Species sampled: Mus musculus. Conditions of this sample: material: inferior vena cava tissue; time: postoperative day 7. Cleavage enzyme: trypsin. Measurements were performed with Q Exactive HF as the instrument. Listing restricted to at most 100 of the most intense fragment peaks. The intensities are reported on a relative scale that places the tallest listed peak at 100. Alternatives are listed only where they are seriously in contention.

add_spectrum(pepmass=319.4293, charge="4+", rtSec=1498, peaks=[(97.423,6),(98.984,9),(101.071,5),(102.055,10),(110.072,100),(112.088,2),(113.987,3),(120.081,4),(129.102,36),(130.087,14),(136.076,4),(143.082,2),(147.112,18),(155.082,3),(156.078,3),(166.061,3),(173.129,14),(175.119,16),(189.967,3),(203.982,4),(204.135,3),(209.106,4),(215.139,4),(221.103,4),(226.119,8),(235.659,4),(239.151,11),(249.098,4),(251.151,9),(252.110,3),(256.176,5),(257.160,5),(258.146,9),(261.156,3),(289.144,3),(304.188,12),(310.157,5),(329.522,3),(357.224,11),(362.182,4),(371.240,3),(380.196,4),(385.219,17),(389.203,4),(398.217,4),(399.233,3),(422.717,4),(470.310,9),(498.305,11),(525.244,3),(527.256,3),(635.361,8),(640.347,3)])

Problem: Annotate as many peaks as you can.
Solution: 102.06 = imm E; 110.07 = imm H; 112.09 = imm R-NH3; 120.08 = b2-NH3²⁺; 129.10 = y1-H2O; 130.09 = y1-NH3; 147.11 = y1; 239.15 = b2-NH3; 251.15 = IH internal; 252.11 = HN internal; 256.18 = b2; 261.16 = y2; 357.22 = a3; 380.20 = y6-H2O²⁺; 385.22 = b3; 389.20 = y6²⁺; 398.22 = y3; 399.23 = REI internal; 470.31 = a4; 498.31 = b4; 527.26 = y4; 635.36 = b5; 640.35 = y5

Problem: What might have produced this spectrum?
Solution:
  VREIHLEHNK (confident, 99%)

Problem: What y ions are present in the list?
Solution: y1, y2, y3, y4, y5 and y6.

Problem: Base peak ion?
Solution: The ion imm H accounts for m/z 110.072: the immonium ion of histidine.

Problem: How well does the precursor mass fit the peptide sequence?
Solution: With a calculated m/z of 319.4296, the error comes to -0.8 ppm.